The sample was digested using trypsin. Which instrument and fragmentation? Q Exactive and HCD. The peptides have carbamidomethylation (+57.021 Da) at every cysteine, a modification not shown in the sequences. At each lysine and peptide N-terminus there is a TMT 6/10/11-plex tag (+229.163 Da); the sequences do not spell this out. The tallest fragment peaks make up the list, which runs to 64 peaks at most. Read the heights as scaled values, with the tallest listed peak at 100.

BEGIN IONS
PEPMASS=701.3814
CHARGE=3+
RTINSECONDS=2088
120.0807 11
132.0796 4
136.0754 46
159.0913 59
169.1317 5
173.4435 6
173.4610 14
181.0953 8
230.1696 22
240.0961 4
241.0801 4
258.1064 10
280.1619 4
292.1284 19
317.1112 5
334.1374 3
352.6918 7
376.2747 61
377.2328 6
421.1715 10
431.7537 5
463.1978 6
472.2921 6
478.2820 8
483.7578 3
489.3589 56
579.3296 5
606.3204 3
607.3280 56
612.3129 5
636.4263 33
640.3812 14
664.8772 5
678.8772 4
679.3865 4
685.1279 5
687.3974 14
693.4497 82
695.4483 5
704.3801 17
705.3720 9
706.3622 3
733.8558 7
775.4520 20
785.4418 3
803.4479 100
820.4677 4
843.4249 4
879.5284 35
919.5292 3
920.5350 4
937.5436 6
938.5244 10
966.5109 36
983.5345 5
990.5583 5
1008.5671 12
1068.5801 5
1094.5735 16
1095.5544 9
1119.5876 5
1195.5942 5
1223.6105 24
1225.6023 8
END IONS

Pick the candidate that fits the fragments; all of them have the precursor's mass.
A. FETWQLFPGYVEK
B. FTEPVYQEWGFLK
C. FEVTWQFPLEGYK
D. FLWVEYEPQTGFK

Choice B, FTEPVYQEWGFLK. In terms of matched b and y ions, the counts are 4 for A, 13 for B, 2 for C and 2 for D.

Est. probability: 0.99
Assigned peaks: 120.0807 [Imm-F], 136.0754 [Imm-Y], 159.0913 [Imm-W], 230.1696 [intact tag], 240.0961 [int(QE-H2O)], 258.1064 [int(QE)], 292.1284 [int(YQ)], 376.2747 [y1], 421.1715 [int(YQE)], 431.7537 [y5-NH3++], 478.2820 [b2], 489.3589 [y2], 579.3296 [a3], 607.3280 [b3], 636.4263 [y3], 693.4497 [y4], 704.3801 [b4], 775.4520 [a5], 785.4418 [b5-H2O], 803.4479 [b5], 879.5284 [y5], 966.5109 [b6], 990.5583 [y6-H2O], 1008.5671 [y6], 1094.5735 [b7], 1223.6105 [b8]